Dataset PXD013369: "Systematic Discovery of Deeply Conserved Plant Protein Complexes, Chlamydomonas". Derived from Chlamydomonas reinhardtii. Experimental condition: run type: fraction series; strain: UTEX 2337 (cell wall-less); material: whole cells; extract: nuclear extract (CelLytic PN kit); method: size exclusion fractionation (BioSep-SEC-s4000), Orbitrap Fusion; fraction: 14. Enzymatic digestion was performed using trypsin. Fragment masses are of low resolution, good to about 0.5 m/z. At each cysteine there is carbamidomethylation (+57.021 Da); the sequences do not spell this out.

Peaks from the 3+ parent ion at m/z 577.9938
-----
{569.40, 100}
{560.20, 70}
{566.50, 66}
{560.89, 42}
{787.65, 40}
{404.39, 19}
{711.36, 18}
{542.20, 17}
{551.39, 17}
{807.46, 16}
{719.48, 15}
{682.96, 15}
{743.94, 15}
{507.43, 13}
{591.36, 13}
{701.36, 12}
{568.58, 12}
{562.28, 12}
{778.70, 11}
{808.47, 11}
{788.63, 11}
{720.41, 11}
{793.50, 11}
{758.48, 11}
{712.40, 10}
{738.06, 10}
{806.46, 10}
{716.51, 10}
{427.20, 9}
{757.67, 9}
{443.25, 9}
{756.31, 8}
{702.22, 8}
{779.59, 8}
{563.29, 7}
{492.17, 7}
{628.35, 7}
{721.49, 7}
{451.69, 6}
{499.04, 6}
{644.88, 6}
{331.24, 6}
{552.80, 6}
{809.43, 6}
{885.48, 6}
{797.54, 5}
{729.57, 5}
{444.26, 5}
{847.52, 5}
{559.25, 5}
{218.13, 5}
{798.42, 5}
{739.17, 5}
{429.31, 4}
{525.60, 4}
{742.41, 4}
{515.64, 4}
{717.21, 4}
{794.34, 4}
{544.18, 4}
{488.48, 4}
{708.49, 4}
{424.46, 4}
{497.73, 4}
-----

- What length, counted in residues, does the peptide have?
  15 residues in total.

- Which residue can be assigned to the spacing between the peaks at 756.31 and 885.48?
  Observed 129.17, residue mass 129.04, matched to glutamate (E).

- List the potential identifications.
  SAVKLEQEQQFLIAK
ID confidence: secure, 99%

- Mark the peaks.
  y2: 218.13
y3: 331.24
y7 2+: 424.46
y4-NH3: 427.20
b8 2+: 443.25
b9 2+: 507.43
y9 2+: 552.80
b10-H2O 2+: 562.28
y5: 591.36
b6: 628.35
b11 2+: 644.88
b12 2+ or y6-H2O: 701.36
y6: 719.48
y12 2+: 738.06
b7: 756.31
y13 2+: 787.65
b14 2+: 793.50
y7: 847.52
b8: 885.48

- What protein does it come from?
  ATP synthase delta chain, chloroplastic (ATPD, Q42687), residues 147 to 161.